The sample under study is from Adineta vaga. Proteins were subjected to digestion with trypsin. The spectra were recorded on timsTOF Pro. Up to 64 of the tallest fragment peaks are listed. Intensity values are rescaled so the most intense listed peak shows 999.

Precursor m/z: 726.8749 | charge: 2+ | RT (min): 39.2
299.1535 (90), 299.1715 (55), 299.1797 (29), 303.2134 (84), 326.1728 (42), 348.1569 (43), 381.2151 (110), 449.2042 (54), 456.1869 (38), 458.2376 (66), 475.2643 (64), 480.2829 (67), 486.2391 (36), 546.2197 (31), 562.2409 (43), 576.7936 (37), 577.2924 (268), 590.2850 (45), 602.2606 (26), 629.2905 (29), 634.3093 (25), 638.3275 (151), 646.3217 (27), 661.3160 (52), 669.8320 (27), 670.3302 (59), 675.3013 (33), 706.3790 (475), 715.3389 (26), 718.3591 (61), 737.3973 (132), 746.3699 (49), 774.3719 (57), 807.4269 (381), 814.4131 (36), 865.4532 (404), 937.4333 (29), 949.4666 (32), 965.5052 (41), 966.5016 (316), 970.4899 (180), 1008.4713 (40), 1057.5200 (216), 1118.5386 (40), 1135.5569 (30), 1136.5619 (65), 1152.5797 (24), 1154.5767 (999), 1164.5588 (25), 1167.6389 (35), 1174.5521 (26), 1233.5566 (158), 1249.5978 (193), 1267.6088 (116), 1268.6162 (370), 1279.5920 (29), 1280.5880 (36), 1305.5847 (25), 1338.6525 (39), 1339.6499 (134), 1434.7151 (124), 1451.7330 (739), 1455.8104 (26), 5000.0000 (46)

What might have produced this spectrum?
LANPSYTPEVYAK (0.99)

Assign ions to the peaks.
1154.5767 (y10); 706.3790 (y6); 807.4269 (y7); 1268.6162 (y11); 1057.5200 (y9); 970.4899 (y8); 1339.6499 (y12); 381.2151 (y3); 480.2829 (y4); 1136.5619 (y10-H2O); 718.3591 (p-NH3 2+); 670.3302 (y12 2+); 299.1715 (b3); 449.2042 (internal-PSYT); 348.1569 (internal-PSY); 326.1728 (internal-PEV); 675.3013 (internal-PSYTPE); 629.2905 (b6-NH3); 646.3217 (b6)